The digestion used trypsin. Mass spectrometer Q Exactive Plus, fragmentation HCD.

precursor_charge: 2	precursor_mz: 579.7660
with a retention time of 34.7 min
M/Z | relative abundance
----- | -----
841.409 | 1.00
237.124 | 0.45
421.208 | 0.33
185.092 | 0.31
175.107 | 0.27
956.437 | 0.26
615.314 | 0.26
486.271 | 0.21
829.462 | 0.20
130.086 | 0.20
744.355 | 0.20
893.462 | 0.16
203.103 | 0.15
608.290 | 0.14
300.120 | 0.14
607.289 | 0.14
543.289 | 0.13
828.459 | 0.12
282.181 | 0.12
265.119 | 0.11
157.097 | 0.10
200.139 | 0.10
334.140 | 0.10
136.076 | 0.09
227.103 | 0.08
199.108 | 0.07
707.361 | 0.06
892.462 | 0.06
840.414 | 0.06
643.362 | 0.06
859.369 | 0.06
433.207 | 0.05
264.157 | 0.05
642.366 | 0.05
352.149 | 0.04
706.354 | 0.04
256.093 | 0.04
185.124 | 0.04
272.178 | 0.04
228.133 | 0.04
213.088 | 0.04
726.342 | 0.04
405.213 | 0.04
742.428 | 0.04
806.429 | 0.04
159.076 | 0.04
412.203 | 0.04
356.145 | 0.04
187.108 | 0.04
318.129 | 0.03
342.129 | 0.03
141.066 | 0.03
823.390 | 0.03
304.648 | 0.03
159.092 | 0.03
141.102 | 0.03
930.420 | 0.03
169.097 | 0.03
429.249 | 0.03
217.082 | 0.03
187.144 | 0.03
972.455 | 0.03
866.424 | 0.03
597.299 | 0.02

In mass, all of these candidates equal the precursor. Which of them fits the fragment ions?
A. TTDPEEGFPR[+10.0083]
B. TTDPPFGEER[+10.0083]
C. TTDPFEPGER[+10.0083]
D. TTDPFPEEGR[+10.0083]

The answer is TTDPEEGFPR[+10.0083], option A.

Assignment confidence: almost certain
Peak annotations:
  175.11 a2
  185.09 b2-H2O
  185.12 y1
  199.11 PE-CO internal
  203.10 b2
  213.09 DP internal
  217.08 TD internal
  227.10 PE internal
  282.18 y2
  300.12 b3-H2O
  318.13 b3
  334.14 EGF internal
  342.13 DPE internal
  356.15 PEE internal
  412.20 y7-H2O++
  421.21 y7++
  429.25 y3
  486.27 y4
  597.30 y5-H2O
  615.31 y5
  726.34 y6-H2O
  744.36 y6
  823.39 y7-H2O
  841.41 y7
  956.44 y8